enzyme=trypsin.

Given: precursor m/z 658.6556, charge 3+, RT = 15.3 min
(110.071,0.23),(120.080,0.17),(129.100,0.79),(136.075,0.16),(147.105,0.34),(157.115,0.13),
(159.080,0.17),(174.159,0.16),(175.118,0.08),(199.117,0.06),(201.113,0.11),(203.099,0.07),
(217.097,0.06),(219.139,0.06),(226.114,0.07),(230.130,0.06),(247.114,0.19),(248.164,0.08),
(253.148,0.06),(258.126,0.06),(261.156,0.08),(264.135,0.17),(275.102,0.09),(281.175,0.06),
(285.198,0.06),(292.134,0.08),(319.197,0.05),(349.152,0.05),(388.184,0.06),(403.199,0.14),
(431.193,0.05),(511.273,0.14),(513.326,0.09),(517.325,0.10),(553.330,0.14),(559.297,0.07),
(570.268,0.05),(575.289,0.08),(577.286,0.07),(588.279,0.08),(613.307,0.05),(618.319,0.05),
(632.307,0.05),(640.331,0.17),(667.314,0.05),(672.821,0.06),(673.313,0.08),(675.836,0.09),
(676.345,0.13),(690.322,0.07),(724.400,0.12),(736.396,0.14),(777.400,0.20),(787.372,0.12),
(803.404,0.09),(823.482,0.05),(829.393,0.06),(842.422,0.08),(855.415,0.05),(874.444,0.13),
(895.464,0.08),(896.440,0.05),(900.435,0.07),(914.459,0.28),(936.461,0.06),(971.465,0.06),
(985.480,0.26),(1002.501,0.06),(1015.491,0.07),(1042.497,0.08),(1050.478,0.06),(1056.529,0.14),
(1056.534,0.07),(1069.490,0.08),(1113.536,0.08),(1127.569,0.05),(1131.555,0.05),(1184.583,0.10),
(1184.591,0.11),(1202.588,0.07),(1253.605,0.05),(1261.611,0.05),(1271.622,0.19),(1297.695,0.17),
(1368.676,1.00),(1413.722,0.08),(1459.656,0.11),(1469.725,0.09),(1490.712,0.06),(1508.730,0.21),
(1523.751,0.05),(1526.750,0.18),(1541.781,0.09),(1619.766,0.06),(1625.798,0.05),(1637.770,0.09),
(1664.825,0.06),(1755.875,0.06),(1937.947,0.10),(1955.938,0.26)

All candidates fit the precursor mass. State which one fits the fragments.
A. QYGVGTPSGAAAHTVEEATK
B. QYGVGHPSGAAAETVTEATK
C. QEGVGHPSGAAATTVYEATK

Pick A, QYGVGTPSGAAAHTVEEATK.

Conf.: confident
Fragment assignments: y14 at 1368.676; y8 at 914.459; y9 at 985.480; imm H at 110.071; b16-H2O at 1508.730; y7 at 777.400; y13 at 1271.622; b16 at 1526.750; a2 at 264.135; imm Y at 136.075; y6 at 676.345; y12 at 1184.591; y15 at 1469.725; y14-H2O++ at 675.836; b17-H2O at 1637.770; b2-NH3 at 275.102; y2 at 248.164; b2 at 292.134; b12-H2O at 1042.497; b6-H2O at 588.279; y5 at 577.286; y10 at 1056.534; b10-H2O at 900.435; y18-H2O at 1664.825; b9-H2O at 829.393; b11-H2O at 971.465; y3 at 319.197; y13-H2O at 1253.605; y8-H2O at 896.440; b4-NH3 at 431.193; y17 at 1625.798; b3 at 349.152; y11 at 1127.569